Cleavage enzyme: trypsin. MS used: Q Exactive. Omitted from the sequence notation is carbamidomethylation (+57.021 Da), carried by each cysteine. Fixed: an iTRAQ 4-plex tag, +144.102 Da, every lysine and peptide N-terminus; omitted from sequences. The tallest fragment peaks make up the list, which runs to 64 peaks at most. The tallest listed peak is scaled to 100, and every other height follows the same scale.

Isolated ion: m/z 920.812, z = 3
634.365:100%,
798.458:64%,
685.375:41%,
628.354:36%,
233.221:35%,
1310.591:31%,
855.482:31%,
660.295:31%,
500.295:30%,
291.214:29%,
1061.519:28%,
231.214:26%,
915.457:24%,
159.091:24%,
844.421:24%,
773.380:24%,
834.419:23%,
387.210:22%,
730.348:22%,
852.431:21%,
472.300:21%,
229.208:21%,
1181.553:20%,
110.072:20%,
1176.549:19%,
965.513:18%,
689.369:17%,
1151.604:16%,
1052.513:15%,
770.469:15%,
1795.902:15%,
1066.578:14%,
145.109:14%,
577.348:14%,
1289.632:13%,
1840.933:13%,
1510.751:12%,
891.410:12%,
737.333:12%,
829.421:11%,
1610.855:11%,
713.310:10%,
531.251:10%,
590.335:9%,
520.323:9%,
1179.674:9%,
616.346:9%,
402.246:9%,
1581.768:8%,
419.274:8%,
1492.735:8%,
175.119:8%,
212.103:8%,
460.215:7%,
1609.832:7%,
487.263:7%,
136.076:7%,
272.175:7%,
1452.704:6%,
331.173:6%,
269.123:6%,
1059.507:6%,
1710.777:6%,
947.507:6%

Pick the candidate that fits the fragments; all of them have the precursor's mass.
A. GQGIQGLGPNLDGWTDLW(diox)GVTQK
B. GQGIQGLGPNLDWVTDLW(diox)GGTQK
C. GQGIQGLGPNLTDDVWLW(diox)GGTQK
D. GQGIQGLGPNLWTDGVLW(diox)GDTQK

C. The b and y ion matches total 12 for A, 17 for B, 20 for C and 12 for D.

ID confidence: 0.90
Matched peaks: 291.214 = y1 | 419.274 = y2 | 520.323 = y3 | 577.348 = y4 | 634.365 = y5 | 852.431 = y6 | 965.513 = y7 | 1151.604 = y8 | 1581.768 = y12 | 387.210 = b3 | 500.295 = b4 | 628.354 = b5 | 685.375 = b6 | 798.458 = b7 | 855.482 = b8 | 1066.578 = b10 | 1179.674 = b11 | 1510.751 = b14 | 1609.832 = b15 | 1795.902 = b16 | 402.246 = y2-NH3 | 616.346 = y5-H2O | 834.419 = y6-H2O | 947.507 = y7-H2O | 1492.735 = b14-H2O | 472.300 = a4 | 770.469 = a7 | 212.103 = int. PN | 269.123 = int. GPN | 159.091 = Imm-W | 145.109 = cleaved tag